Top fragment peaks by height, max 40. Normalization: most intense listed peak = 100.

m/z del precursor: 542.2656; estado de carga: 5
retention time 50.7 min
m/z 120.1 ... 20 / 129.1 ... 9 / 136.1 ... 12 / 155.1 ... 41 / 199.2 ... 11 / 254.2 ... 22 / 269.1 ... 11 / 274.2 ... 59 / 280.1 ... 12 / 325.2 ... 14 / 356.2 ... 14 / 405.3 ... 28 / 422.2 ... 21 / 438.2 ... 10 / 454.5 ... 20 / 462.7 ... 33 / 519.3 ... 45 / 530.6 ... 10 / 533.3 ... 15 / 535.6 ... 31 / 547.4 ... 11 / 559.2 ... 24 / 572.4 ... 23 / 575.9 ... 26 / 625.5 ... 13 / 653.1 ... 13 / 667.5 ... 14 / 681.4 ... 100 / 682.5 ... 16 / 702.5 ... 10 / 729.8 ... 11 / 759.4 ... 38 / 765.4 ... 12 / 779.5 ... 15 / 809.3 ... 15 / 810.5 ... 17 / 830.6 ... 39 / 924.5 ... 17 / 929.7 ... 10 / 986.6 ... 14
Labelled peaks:
* 681.4 = b(13)++
* 519.3 = y(8)++
* 759.4 = y(14)++
* 462.7 = y(7)++ or y(12)-H2O+++
* 405.3 = y(6)++ or y(3)-NH3
* 575.9 = y(9)++
* 559.2 = y(4)
* 422.2 = y(3)
* 120.1 = Imm-F
* 810.5 = b(7)
* 924.5 = y(7)
* 779.5 = b(15)++
* 809.3 = y(6)
* 625.5 = y(10)++
* 653.1 = b(12)++
* 136.1 = Imm-Y
* 280.1 = y(4)++
* 729.8 = b(14)++
* 547.4 = b(9)++
* 702.5 = y(12)++
Ranked matches:
1. FGHMAEHR(+14.02)LPGGGPVILDSYHC(+57.02)SR | 0.40
2. FGHMAE(+14.02)HRLPGGGPVILDSYHC(+57.02)SR | 0.35
The peaks do not settle the modification site.
Neutral mass: 2706.292 Da

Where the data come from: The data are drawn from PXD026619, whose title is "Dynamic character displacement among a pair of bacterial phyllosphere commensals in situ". The study's record names Rhizobium sp. Leaf68 and Sphingomonas sp. Leaf257. Digestion of the proteins employed trypsin. Measured on Orbitrap Fusion (HCD). Low-resolution MS/MS; allow 0.5 m/z on fragment masses.